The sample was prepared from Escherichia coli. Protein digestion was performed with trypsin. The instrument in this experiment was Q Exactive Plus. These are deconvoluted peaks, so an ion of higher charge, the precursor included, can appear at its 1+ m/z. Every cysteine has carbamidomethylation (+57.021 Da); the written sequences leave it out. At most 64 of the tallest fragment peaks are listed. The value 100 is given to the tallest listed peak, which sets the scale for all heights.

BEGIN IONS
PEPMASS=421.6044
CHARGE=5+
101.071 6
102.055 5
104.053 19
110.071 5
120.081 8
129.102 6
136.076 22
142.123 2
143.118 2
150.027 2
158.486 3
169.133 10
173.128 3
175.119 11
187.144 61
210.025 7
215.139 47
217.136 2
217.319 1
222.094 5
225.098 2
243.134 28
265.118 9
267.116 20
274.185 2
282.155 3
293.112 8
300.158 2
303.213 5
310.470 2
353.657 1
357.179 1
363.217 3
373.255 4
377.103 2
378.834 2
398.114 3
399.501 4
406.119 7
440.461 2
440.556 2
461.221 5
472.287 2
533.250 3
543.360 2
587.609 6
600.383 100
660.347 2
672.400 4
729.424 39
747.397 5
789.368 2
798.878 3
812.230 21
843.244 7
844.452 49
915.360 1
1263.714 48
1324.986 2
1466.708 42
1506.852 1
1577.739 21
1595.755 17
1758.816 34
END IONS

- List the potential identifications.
  TLMYEFNHSHPSEVEKR (prob. 0.99)

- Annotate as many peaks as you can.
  {"y1": 175.119, "y2": 303.213, "y6": 747.397, "y7": 844.452, "y7+++": 282.155, "y11+++": 440.556, "y12": 1466.708, "y13": 1595.755, "y14": 1758.816, "b2": 215.139, "y13-H2O": 1577.739, "y13-H2O++": 789.368, "a2": 187.144, "int. HS": 225.098, "int. YE-CO": 265.118, "int. YE": 293.112, "Imm-E": 102.055, "Imm-M": 104.053, "Imm-H": 110.071, "Imm-F": 120.081, "Imm-Y": 136.076}

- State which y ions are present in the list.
  y1, y2, y6, y7, y11, y12, y13 and y14.

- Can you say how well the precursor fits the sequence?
  Using the theoretical m/z of 421.6042, one obtains an error of +0.6 ppm.